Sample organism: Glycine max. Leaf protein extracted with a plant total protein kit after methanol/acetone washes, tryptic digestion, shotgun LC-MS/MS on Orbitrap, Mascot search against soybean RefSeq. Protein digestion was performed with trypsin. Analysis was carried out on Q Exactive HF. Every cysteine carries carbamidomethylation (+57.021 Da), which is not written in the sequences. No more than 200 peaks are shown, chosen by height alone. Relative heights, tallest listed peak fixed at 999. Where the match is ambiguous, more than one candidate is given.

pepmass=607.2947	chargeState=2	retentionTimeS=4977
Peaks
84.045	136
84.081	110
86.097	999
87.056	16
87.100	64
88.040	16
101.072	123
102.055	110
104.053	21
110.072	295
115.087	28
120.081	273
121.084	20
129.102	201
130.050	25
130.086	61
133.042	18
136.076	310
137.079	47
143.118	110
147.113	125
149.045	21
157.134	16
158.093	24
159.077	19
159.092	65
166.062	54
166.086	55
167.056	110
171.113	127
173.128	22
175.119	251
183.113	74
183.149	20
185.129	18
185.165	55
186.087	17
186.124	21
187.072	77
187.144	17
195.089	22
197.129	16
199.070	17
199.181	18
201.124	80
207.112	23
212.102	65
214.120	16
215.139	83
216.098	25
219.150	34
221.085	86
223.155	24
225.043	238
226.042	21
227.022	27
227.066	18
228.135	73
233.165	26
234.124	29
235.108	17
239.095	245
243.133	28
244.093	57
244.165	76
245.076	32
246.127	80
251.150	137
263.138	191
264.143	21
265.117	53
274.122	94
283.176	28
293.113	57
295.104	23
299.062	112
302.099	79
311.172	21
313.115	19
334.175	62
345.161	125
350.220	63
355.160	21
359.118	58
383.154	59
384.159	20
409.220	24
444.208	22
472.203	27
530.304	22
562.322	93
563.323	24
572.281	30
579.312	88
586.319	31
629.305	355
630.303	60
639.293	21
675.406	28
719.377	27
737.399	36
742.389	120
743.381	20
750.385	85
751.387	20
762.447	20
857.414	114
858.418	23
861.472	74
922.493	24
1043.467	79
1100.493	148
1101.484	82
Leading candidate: LGGEDIGYSFR [confident]
Theoretical neutral mass: 1212.5775 Da; Explained intensity: 44%; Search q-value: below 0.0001; Neutral mass: 1212.575 Da; Order not fixed by the main ion series: S9-F10
Peaks accounted for: y1 175.12; y3 409.22; y4 572.28; y5 629.31; y6 742.39; y7 857.41; y9 1043.47; y10 1100.49; b2 171.11; b3 228.14; b5 472.20; y1-NH3 158.09; a2 143.12; a5 444.21; int. GGE 244.09; int. GED 302.10; int. IGY 334.18; int. GGED 359.12; immonium E-H2O 84.05; immonium L/I 86.10; immonium D 88.04; immonium E 102.06; immonium F 120.08; immonium Y 136.08; immonium L/I+i 87.10; immonium F+i 121.08; immonium Y+i 137.08; y5+i 630.30; y7+i 858.42